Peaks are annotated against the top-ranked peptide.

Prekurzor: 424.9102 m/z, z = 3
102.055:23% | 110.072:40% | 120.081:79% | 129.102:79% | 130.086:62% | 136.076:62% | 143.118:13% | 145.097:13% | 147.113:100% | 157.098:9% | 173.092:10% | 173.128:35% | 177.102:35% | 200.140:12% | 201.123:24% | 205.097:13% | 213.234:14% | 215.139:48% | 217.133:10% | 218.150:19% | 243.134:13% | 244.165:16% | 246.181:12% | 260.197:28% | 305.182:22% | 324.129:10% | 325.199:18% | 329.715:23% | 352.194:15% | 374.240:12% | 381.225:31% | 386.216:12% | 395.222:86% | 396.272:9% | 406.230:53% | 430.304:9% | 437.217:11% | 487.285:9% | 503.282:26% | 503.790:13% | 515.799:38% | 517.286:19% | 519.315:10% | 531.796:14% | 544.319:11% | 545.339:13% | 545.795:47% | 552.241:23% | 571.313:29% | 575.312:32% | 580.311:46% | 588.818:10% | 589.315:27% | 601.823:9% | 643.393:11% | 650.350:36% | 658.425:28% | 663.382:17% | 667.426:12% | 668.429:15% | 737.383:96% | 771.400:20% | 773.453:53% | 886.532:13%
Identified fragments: 102.06 = imm. E | 129.10 = y1-H2O | 130.09 = y1-NH3 | 147.11 = y1 | 215.14 = a2 | 243.13 = b2 | 260.20 = y2 | 329.72 = y5++ | 487.29 = y8++ | 515.80 = y9++ | 545.34 = y4 | 571.31 = y10-H2O++ | 580.31 = y10++ | 658.43 = y5 | 773.45 = y6 | 886.53 = y7
Best hit: IEGSIDIREIK, 0.99
Modified residues: none
Formula: C55H97N15O19
Calculated mass: 1271.7085 Da
Precursor mass error: +0.2 ppm
Bond coverage: 9 of 10
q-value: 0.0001
Protein: 1-phosphatidylinositol 4,5-bisphosphate phosphodiesterase gamma-1 (Plcg1, Q62077)
Organism: Mus musculus
Observed mass: 1271.709 Da
Residues the ladder does not order: R8-E9
Looks chimeric with: HGEIDYEAIVK (3+, m/z 425.22): 246.18 = y2 | 324.13 = b3 | 430.30 = y4 | 437.22 = b4 | 552.24 = b5

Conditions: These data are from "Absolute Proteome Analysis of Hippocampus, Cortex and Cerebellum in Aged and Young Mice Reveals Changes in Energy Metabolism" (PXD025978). Sample: Mus musculus. The protease used was trypsin. MS2 spectra: HCD, acquired on Q Exactive HF.